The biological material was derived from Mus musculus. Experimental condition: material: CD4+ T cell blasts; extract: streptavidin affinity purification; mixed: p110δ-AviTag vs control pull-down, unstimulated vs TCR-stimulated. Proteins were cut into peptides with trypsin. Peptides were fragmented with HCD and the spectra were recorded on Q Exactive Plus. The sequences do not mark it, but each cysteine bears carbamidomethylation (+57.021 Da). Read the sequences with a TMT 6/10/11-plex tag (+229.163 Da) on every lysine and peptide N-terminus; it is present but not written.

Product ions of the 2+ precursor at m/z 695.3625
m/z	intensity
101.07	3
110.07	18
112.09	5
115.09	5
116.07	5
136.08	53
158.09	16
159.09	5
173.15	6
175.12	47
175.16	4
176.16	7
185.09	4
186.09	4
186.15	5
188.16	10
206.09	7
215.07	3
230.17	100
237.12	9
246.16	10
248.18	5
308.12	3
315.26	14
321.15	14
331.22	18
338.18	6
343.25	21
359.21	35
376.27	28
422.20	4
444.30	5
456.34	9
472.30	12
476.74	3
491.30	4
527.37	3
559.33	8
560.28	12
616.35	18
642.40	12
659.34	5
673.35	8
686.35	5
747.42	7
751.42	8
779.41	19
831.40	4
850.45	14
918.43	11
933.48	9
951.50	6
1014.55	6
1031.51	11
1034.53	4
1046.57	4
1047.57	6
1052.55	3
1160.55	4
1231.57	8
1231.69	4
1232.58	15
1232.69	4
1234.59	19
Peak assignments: 175.12 = y1 +R | 338.18 = y2 +Y | 831.40 = y7 | 918.43 = y8 +S | 1031.51 = y9 +I | 359.21 = b1 +E | 472.30 = b2 +I | 559.33 = b3 +S | 616.35 = b4 +G | 779.41 = b5 +Y | 850.45 = b6 +A | 951.50 = b7 +T | 1052.55 = b8 +T | 158.09 = y1-NH3 | 321.15 = y2-NH3 | 422.20 = y3-NH3 | 933.48 = b7-H2O | 1034.53 = b8-H2O | 331.22 = a1 | 444.30 = a2 | 751.42 = a5 | 686.35 = prec-H2O 2+ | 308.12 = internal SGY | 112.09 = immonium R-NH3 | 136.08 = immonium Y | 230.17 = tag ion
ID: EISGYATTYR
Reliability: 99%
Monoisotopic mass: 1388.7139 Da
Backbone bonds with an ion: 9 of 9
Protein: Beta-1,4 N-acetylgalactosaminyltransferase 1 (B4galnt1, Q09200)
Residues: 388-397
Measured neutral mass: 1388.710 Da
Order taken from the database: none